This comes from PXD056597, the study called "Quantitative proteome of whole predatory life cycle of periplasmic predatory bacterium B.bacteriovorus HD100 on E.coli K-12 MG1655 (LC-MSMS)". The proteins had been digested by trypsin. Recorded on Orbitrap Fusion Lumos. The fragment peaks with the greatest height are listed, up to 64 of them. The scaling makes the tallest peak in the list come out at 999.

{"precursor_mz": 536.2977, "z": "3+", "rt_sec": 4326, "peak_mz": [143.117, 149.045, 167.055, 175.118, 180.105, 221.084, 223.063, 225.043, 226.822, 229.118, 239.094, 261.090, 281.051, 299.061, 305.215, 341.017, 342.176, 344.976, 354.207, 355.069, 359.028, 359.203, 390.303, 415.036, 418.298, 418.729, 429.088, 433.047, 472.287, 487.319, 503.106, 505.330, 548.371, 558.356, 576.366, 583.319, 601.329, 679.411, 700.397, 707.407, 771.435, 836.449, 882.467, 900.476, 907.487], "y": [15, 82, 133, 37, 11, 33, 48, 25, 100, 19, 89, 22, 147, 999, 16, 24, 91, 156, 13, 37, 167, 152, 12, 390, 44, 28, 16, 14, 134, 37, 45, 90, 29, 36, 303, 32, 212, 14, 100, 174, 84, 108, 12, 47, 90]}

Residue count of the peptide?
Residue count: 12.

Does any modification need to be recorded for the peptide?
Yes; a TMTpro tag on the N-terminus.

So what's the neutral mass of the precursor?
By the relation M = (m/z − 1.00728) × 3, M is 1605.871 Da.

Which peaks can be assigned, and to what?
y1	175.118
y3	359.203
y3++	180.105
y4	472.287
y5	601.329
y6	700.397
y7	771.435
y8	900.476
b1	418.298
b2	505.330
b3	576.366
b4	707.407
b5	836.449
b6	907.487
y3-NH3	342.176
y5-H2O	583.319
y8-H2O	882.467
b2-H2O	487.319
b3-H2O	558.356
a1	390.303
a3	548.371
a4	679.411
internal VE	229.118
internal ME	261.090
whole tag	305.215

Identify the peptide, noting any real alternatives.
[TMTpro]-LSAMEAVEIPSR
Posterior probability: 99%

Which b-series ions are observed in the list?
b1, b2, b3, b4, b5 and b6.

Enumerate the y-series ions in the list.
y1, y3, y4, y5, y6, y7 and y8.

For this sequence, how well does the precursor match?
Referenced to the computed m/z of 536.2980, the error is -0.5 ppm.

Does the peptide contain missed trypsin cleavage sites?
Missed sites: 0.